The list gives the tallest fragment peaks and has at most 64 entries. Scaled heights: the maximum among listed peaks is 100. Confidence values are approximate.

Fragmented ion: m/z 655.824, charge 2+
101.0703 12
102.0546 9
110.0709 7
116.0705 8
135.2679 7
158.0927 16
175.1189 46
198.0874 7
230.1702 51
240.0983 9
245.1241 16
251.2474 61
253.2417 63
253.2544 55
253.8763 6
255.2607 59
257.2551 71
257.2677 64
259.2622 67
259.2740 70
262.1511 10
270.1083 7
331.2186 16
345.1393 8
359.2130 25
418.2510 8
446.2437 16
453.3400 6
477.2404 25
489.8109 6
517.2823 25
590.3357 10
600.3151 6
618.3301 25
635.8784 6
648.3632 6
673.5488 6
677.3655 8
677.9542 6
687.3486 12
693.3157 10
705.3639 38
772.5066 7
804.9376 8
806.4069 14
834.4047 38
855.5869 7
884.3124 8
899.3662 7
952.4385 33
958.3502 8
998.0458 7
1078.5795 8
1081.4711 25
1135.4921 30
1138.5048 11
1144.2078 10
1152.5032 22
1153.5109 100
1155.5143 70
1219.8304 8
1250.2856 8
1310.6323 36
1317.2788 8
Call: [+229.1629]-ESATSEQSSR
Certainty: 0.99
Modified residues: a TMT 6/10/11-plex tag on the N-terminus
Elemental formula: C48[13C]4H88N15[15N]O23
Share of listed intensity explained: 35%
Stretches of unproven order: Q7-S8
Interpreted peaks:
  175.1189 y1
  262.1511 y2
  477.2404 y4
  693.3157 y6
  952.4385 y9
  359.2130 b1
  446.2437 b2
  517.2823 b3
  618.3301 b4
  705.3639 b5
  834.4047 b6
  158.0927 y1-NH3
  245.1241 y2-NH3
  600.3151 b4-H2O
  687.3486 b5-H2O
  331.2186 a1
  418.2510 a2
  590.3357 a4
  677.3655 a5
  806.4069 a6
  1310.6323 p
  345.1393 int SEQ
  101.0703 immonium Q
  102.0546 immonium E
  230.1702 whole tag

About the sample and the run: Sample source (organism): Mytilus galloprovincialis. Protein digestion was performed with trypsin. Instrument of acquisition: LTQ Orbitrap Elite.